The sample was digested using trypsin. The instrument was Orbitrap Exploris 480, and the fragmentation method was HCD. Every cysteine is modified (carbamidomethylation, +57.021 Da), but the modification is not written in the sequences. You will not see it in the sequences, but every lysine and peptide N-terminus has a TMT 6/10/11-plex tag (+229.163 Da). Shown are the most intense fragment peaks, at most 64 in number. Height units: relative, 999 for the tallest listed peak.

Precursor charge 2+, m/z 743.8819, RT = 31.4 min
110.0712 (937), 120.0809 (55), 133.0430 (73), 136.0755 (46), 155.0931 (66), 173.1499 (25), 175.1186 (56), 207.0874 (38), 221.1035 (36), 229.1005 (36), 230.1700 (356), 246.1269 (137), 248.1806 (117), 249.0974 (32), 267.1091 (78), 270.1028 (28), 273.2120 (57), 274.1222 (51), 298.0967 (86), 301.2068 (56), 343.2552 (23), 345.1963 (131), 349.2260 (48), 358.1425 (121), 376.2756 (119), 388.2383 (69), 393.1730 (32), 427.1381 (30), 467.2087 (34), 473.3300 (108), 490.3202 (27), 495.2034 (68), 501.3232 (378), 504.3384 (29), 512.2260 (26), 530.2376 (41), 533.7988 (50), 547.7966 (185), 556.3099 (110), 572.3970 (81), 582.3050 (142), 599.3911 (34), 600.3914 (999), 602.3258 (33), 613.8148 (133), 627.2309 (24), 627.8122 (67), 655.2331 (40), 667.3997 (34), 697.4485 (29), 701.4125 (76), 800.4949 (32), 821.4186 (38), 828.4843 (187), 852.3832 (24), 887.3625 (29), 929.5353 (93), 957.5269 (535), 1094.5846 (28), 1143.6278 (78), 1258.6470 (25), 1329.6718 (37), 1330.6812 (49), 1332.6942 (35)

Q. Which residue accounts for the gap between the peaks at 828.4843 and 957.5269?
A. A residue mass of 129.0426, that of glutamate (E), matches the observed gap of 129.0426.

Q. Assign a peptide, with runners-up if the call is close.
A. ASLVPMEHCIT [high, 99%]

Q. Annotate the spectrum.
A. {"110.0712": "imm. H", "133.0430": "imm. C(cam)", "229.1005": "internal-PM", "230.1700": "cleaved tag", "246.1269": "internal-CI-CO", "249.0974": "internal-EH-H2O", "267.1091": "internal-EH", "270.1028": "internal-HC-CO", "273.2120": "a1", "274.1222": "internal-CI", "298.0967": "internal-HC", "301.2068": "b1", "358.1425": "internal-PME", "388.2383": "b2", "427.1381": "internal-EHC", "473.3300": "a3", "495.2034": "internal-PMEH", "501.3232": "b3", "512.2260": "y4-H2O", "530.2376": "y4", "547.7966": "b8++", "572.3970": "a4", "600.3914": "b4", "627.8122": "b9++", "655.2331": "internal-PMEHC", "697.4485": "b5", "800.4949": "a6", "828.4843": "b6", "929.5353": "a7", "957.5269": "b7", "1094.5846": "b8"}

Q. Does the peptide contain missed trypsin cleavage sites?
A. There are none.

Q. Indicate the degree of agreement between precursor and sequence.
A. Since the calculated m/z is 743.8834, the error works out to -2.0 ppm.